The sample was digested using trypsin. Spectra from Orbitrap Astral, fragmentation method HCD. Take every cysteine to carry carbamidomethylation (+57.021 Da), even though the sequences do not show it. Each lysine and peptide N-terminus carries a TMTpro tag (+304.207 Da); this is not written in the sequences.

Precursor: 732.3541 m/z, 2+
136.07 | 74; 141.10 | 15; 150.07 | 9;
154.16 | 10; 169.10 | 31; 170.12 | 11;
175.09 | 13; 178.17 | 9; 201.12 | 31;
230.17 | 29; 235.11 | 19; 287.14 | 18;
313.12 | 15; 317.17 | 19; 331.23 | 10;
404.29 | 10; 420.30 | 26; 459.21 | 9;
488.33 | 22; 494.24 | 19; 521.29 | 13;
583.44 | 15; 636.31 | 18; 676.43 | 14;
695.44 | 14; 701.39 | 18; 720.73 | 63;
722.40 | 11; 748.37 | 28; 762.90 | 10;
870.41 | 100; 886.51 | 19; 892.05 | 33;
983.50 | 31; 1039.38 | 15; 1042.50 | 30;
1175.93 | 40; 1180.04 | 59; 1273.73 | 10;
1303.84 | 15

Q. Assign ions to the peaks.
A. y2 313.12, b2 521.29, b3 636.31, b5 870.41, b6 983.50, imm. Y 136.07

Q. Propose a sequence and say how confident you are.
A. SEDFSLPAYM
Confidence in the match: almost certain, 98%